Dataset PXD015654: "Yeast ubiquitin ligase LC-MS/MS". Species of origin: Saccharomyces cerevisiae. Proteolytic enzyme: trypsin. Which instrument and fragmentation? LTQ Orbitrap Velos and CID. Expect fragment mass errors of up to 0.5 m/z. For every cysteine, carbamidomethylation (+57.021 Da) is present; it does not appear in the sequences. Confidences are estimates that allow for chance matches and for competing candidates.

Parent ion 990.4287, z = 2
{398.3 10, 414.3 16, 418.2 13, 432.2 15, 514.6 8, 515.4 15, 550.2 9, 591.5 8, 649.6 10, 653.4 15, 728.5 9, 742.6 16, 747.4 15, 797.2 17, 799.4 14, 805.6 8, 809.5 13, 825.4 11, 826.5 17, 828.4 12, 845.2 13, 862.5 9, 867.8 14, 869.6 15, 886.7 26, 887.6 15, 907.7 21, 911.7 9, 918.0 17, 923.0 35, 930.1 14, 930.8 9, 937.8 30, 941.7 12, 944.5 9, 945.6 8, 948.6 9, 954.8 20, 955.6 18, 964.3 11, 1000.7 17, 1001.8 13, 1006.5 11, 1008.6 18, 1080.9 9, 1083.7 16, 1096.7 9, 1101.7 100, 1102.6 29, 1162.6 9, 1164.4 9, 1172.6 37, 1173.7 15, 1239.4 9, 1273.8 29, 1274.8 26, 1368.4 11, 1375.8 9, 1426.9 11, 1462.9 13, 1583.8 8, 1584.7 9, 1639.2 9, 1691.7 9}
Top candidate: NDDSSSTTATNSGNDVASAR(+10.01)
Estimated confidence: fairly confident, 90%
Modifications: a heavy SILAC label on R20 | Molecular formula: C67[13C]6H120N22[15N]4O38 | Monoisotopic mass: 1978.8340 Da | Explained intensity: 39% | Backbone bonds with an ion: 8 of 19 | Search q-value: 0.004 | Source protein: GTPase-activating protein BEM2/IPL2 (BEM2, P39960) | Precursor neutral mass: 1978.843 Da | Order not shown by the fragments: N1-S4, S5-T7, N14-R20
Peaks accounted for: 414.3 [b4-H2O]; 432.2 [b4]; 742.6 [y7]; 799.4 [y8]; 862.5 [b9-NH3]; 886.7 [y9]; 887.6 [y9 M+1]; 1000.7 [y10]; 1001.8 [y10 M+1]; 1083.7 [y11-H2O]; 1101.7 [y11]; 1102.6 [y11 M+1]; 1172.6 [y12]; 1173.7 [y12 M+1]; 1273.8 [y13]; 1274.8 [y13 M+1]